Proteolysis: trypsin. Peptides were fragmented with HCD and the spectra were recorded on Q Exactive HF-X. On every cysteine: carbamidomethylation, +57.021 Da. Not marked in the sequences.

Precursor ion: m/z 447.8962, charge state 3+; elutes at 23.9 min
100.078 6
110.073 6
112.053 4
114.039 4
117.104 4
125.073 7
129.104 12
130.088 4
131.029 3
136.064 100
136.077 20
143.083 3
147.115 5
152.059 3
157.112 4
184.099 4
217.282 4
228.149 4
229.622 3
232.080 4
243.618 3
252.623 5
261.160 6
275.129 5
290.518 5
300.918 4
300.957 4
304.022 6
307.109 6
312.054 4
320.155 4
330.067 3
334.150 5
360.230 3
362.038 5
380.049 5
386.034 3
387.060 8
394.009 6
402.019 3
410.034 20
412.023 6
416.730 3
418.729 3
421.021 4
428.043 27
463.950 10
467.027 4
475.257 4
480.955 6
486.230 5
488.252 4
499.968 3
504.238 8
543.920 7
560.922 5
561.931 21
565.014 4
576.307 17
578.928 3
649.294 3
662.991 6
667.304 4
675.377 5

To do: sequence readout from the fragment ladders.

The precursor ion (m/z 447.8962, charge 3+) has a neutral mass of 1340.667 Da.

y-ion ladder, read starting at the C-terminus, from H2O plus a proton (19.018):
y1 147.115: +128.097 = K
y2 261.160: +114.045 = N
y3 360.230: +99.070 = V
y4 475.257: +115.027 = a gap consistent with D
y5 576.307: +101.050 = T
y6 675.377: +99.070 = V
Step from the final y ion to the whole peptide (MH+): 666.30 = a stretch that the mass alone does not identify

The b series is read from the N-terminus and starts from a proton (1.007):
b2 275.129: +274.122 = a gap consistent with H + H
b4 504.238: +229.109 = possibly Q + T
b5 667.304: +163.066 = Y

Together the steps give [274.122 Da][229.109 Da]YVT[115.027 Da]VNK, with each open stretch written as its mass.

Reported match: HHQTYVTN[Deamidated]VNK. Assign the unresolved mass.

Gap 274.122 -> HH (274.118)
Gap 229.109 -> QT (229.106)
Gap 115.027 -> N[Deamidated] (115.027)
The peptide's calculated mass is 1340.647 Da.

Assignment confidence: confident, 98%
Peak annotations:
- 110.073: immonium H
- 129.104: y1-H2O
- 130.088: y1-NH3
- 136.077: immonium Y
- 147.115: y1
- 229.622: y4-NH3^2
- 243.618: b4-H2O^2
- 252.623: b4^2
- 261.160: y2
- 275.129: b2
- 360.230: y3
- 475.257: y4
- 486.230: b4-H2O
- 504.238: b4
- 576.307: y5
- 649.294: b5-H2O
- 667.304: b5
- 675.377: y6